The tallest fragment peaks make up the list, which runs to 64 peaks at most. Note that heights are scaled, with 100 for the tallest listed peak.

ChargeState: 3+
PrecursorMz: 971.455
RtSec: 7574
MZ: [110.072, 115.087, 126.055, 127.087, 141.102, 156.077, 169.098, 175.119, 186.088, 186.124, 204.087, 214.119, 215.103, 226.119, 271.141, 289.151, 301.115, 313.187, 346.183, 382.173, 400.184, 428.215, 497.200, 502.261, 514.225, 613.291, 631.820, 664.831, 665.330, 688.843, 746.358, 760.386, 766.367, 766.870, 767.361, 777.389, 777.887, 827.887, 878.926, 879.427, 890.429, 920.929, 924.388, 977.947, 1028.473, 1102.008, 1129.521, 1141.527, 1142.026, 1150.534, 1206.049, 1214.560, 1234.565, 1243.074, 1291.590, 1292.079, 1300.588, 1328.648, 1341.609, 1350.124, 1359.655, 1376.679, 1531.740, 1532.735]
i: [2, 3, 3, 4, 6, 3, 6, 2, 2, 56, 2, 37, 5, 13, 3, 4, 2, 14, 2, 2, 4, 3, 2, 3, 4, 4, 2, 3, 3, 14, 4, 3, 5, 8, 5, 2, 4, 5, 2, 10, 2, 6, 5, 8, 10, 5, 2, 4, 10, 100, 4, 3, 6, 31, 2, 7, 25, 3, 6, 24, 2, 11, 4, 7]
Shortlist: {"NVVDGQPFTNWYDNGSNQVAFGRGNR": 0.99}
Modifications: none; Elemental formula: C126H182N40O41; Calculated mass: 2911.3386 Da; Intensity explained: 79%; Cleavages seen: 15 of 25; Neutral mass: 2911.343 Da; Stretches of unproven order: N1-V2, G15-R23, G24-N25
Assigned peaks: y1 = 175.119, internal-GQ = 186.088, a2 = 186.124, b2 = 214.119, internal-VD = 215.103, internal-QP = 226.119, internal-DGQ = 301.115, b3 = 313.187, y3 = 346.183, internal-VDGQ = 400.184, b4 = 428.215, b6 = 613.291, y12^2+ = 631.820, y13^2+ = 688.843, y14^2+ = 746.358, y7-NH3 = 760.386, y15^2+ = 827.887, y16^2+ = 920.929, y17^2+ = 977.947, y18^2+ = 1028.473, y19^2+ = 1102.008, y20-H2O^2+ = 1141.527, y20-NH3^2+ = 1142.026, y20^2+ = 1150.534, y21-NH3^2+ = 1206.049, y21^2+ = 1214.560, y22-NH3^2+ = 1234.565, y22^2+ = 1243.074, y23-H2O^2+ = 1291.590, y23-NH3^2+ = 1292.079, y23^2+ = 1300.588, y24-NH3^2+ = 1341.609, y24^2+ = 1350.124, y13-NH3 = 1359.655, y13 = 1376.679

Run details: Sample organism: Homo sapiens. Recorded for this sample: material: stimulated saliva; extract: LysC and trypsin digest; method: nano-LC C18 reversed phase, Q Exactive HF, top12 DDA HCD. Proteins were digested with trypsin. Method used for fragmentation: HCD.